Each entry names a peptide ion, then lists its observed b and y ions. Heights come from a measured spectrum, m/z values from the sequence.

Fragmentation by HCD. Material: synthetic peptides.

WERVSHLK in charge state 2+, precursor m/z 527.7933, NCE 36
147.11 (45) [y1]
260.20 (32) [y2]
316.13 (2) [b2]
370.23 (4) [y6++]
397.26 (4) [y3]
398.20 (57) [b6++]
434.75 (1) [y7++]
454.74 (11) [b7++]
472.23 (11) [b3]
484.29 (3) [y4]
571.30 (5) [b4]
583.36 (2) [y5]
658.33 (23) [b5]
739.46 (4) [y6]
795.39 (100) [b6]
868.50 (5) [y7]
908.47 (19) [b7]

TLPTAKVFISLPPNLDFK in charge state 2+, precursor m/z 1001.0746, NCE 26
147.11 (7) [y1]
294.18 (22) [y2]
484.28 (8) [b5]
522.29 (4) [y4]
612.37 (5) [b6]
711.44 (30) [b7]
733.39 (8) [y6]
830.44 (100) [y7]
858.51 (17) [b8]
894.01 (83) [y16++]
928.02 (4) [b17++]
943.52 (17) [y8]
971.59 (18) [b9]
1030.56 (38) [y9]
1058.62 (8) [b10]
1143.64 (21) [y10]
1171.71 (28) [b11]
1290.71 (33) [y11]
1389.78 (27) [y12]
1517.87 (7) [y13]
1588.91 (5) [y14]
1707.97 (9) [b16]
1787.01 (5) [y16]

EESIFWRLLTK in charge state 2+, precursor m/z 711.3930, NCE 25
147.11 (30) [y1]
248.16 (63) [y2]
259.09 (21) [b2]
346.12 (20) [b3]
361.24 (11) [y3]
459.21 (8) [b4]
474.33 (8) [y4]
482.29 (5) [y7++]
531.27 (5) [b8++]
538.83 (12) [y8++]
582.35 (100) [y9++]
587.82 (2) [b9++]
606.28 (5) [b5]
630.43 (24) [y5]
638.34 (8) [b10++]
646.87 (30) [y10++]
816.51 (36) [y6]
948.46 (8) [b7]
963.58 (62) [y7]
1061.54 (11) [b8]
1076.66 (7) [y8]
1163.69 (25) [y9]
1174.63 (47) [b9]
1275.67 (23) [b10]

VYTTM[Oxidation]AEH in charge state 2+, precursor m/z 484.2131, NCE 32
156.08 (73) [y1]
263.14 (31) [b2]
285.12 (15) [y2]
356.16 (28) [y3]
503.19 (29) [y4]
604.24 (32) [y5]
705.29 (100) [y6]
868.35 (28) [y7]

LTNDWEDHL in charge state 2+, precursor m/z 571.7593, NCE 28
215.14 (42) [b2]
269.16 (15) [y2]
329.18 (2) [b3]
384.19 (14) [y3]
444.21 (8) [b4]
464.69 (5) [y7++]
506.21 (5) [b8++]
513.23 (20) [y4]
515.22 (12) [y8++]
630.29 (1) [b5]
699.31 (33) [y5]
814.34 (31) [y6]
928.38 (100) [y7]
1011.42 (7) [b8]
1029.43 (48) [y8]

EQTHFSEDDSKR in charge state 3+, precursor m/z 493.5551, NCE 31
175.12 (34) [y1]
195.63 (65) [y3++]
253.14 (46) [y4++]
258.11 (7) [b2]
303.21 (10) [y2]
310.65 (60) [y5++]
375.17 (7) [y6++]
390.25 (46) [y3]
418.69 (18) [y7++]
492.23 (27) [y8++]
496.22 (7) [b4]
505.27 (41) [y4]
560.75 (36) [y9++]
611.28 (46) [y10++]
620.30 (100) [y5]
675.31 (4) [y11++]
730.32 (4) [b6]
749.34 (21) [y6]
836.37 (27) [y7]
859.36 (5) [b7]
983.44 (18) [y8]